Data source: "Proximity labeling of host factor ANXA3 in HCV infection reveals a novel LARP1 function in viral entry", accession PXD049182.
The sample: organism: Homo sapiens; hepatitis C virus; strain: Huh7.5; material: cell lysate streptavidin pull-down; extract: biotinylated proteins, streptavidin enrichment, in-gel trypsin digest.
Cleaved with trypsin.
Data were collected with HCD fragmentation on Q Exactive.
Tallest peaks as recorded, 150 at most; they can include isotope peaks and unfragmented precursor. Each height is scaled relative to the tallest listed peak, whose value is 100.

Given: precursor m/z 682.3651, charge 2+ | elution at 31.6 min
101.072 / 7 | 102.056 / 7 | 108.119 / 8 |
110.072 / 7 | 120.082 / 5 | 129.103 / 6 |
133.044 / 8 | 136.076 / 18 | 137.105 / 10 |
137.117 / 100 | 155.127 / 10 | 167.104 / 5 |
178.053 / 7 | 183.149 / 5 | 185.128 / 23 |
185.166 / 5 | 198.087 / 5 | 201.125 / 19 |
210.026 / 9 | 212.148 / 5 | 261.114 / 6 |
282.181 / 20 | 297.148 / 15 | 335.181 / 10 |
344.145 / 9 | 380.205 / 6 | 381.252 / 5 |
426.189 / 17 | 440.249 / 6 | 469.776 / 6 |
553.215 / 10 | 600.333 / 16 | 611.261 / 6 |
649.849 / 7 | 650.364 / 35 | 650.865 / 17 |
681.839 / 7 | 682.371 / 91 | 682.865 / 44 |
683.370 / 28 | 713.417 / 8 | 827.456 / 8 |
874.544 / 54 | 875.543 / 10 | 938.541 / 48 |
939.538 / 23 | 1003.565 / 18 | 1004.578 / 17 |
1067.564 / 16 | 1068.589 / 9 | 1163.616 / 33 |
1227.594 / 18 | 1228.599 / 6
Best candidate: K(+8.01)C(+57.02)EPIVM(+15.99)TVPR(+10.01)
Confidence: secure, 99%
Calculated mass: 1362.7118 Da; Error: +2.8 ppm; Intensity explained: 40%; Bond coverage: 6 of 10; Protein match: Coronin-1B (CORO1B, Q9BR76); Location: 344-354; Precursor neutral mass: 1362.716 Da
Fragment annotation: 874.544 = y8-CH4SO, 938.541 = y8, 650.364 = precursor-CH4SO++, 1163.616 = y10-CH4SO, 185.128 = y1, 939.538 = y8 isotope, 282.181 = y2, 1227.594 = y10, 650.865 = precursor-CH4SO++ isotope, 426.189 = b3, 1067.564 = y9, 297.148 = b2, 875.543 = y8-CH4SO isotope, 133.044 = Imm-C(cam), 102.056 = Imm-E, 1228.599 = y10 isotope, 469.776 = y8++, 381.252 = y3